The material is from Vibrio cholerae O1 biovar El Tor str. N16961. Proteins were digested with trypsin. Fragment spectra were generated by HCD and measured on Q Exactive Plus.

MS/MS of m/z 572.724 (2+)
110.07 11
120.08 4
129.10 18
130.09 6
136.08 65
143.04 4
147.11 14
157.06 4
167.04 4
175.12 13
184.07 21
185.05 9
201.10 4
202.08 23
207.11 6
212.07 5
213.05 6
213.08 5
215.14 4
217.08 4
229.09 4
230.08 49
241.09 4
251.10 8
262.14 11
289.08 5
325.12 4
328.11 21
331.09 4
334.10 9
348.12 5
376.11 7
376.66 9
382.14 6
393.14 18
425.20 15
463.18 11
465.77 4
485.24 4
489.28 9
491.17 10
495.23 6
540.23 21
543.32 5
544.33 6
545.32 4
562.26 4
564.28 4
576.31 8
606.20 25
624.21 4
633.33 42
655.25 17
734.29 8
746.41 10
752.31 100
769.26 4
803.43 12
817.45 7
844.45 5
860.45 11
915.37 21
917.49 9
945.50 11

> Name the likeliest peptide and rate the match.
NDYPDDYDK
Reliability: 99%

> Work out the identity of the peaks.
129.10 -> y1-H2O+, 130.09 -> y1-NH3+, 136.08 -> immonium Y, 147.11 -> y1+, 202.08 -> a2+, 212.07 -> b2-H2O+, 213.05 -> b2-NH3+, 213.08 -> int PD, 230.08 -> b2+, 262.14 -> y2+, 328.11 -> int PDD, 376.11 -> b3-NH3+, 376.66 -> y6++, 393.14 -> b3+, 425.20 -> y3+, 491.17 -> int DYPD, 540.23 -> y4+, 606.20 -> int PDDYD, 655.25 -> y5+, 734.29 -> y6-H2O+, 752.31 -> y6+, 915.37 -> y7+

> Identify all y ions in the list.
y1, y2, y3, y4, y5, y6 and y7.

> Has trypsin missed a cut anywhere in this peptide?
No.

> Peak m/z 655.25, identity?
You are looking at y5+ at m/z 655.25, which corresponds to the last 5 residues (DDYDK), charge 1+.